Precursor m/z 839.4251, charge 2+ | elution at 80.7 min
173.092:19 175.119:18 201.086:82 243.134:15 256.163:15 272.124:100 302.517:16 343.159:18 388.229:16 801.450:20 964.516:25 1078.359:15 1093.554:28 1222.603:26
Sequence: AEAALEEYTAQLAAAR 99%
Modifications: none
Molecular formula: C72H116N20O26
Precursor error: -0.8 ppm
Intensity explained: 92%
Cleavages seen: 9 of 15
Explained peaks:
173.092 19 a2
175.119 18 y1
201.086 82 b2
243.134 15 int(LE)
256.163 15 int(AAL)
272.124 100 b3
302.517 16 ?
343.159 18 b4
388.229 16 y4
801.450 20 y8
964.516 25 y9
1078.359 15 ?
1093.554 28 y10
1222.603 26 y11

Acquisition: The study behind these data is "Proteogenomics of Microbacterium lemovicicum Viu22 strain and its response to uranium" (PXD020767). Origin (species): Microbacterium sp. LEw-1055. Recorded for this sample: strain: Viu22. Digestion: trypsin. Mass spectrometer: Q Exactive HF.